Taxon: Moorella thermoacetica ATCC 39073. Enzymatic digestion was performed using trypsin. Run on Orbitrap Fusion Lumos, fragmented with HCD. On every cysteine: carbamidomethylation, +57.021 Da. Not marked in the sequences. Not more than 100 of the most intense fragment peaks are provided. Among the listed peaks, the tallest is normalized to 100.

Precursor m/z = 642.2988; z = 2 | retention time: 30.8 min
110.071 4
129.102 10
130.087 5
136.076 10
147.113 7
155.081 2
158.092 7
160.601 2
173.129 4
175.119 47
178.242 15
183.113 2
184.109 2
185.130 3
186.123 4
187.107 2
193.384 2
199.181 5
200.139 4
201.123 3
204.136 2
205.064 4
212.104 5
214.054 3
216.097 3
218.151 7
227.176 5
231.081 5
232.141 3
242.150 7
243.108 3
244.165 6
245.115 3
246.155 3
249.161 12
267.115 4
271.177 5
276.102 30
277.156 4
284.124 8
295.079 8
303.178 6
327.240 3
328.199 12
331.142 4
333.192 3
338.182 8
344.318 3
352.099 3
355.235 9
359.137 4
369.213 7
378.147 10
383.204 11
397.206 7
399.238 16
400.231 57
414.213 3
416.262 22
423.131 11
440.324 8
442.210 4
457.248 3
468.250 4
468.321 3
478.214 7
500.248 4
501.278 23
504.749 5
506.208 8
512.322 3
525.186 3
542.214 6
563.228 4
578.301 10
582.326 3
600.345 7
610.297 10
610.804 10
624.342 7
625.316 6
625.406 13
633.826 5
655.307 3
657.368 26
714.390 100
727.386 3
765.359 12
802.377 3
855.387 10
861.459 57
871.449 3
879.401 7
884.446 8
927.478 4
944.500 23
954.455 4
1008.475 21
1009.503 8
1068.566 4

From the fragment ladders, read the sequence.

The precursor at m/z 642.2988 with charge 2+ has a neutral mass of 1282.583 Da.

y series, read from the C-terminus, beginning at water plus a proton (19.018):
y1 175.119: +156.101 = R
y2 246.155: +71.036 = A
y3 303.178: +57.023 = G
y4 400.231: +97.053 = P
y5 501.278: +101.047 = T
y6 600.345: +99.067 = V
y7 657.368: +57.023 = G
y8 714.390: +57.022 = G
y9 861.459: +147.069 = F
Going from the last y ion to the whole peptide (MH+): 422.13 = an unread stretch

The steps fix [422.13]FGGVTPGAR, where a mass stands for residues that they leave open.

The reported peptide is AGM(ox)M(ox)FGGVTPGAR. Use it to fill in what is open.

422.13 = AGM(ox)M(ox) (calculated 422.129)
The whole peptide comes to 1282.580 Da, against 1282.583 measured.

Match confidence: very high, 99%
Annotated peaks: 175.119 is y1, 246.155 is y2, 303.178 is y3, 400.231 is y4, 501.278 is y5, 600.345 is y6, 657.368 is y7, 714.390 is y8, 861.459 is y9, 504.749 is y10(2+), 276.102 is b3, 158.092 is y1-17, 383.204 is y4-17, 944.500 is y10-64, 212.104 is b3-64, 359.137 is b4-64, 506.208 is b5-64, 563.228 is b6-64, 610.297 is prec-64(2+), 155.081 is int(PG), 173.129 is int(VT-28), 183.113 is int(VT-18), 201.123 is int(VT), 205.064 is int(GM(ox)), 295.079 is int(M(ox)M(ox)), 352.099 is int(GM(ox)M(ox)), 610.804 is prec-64(2+) 13C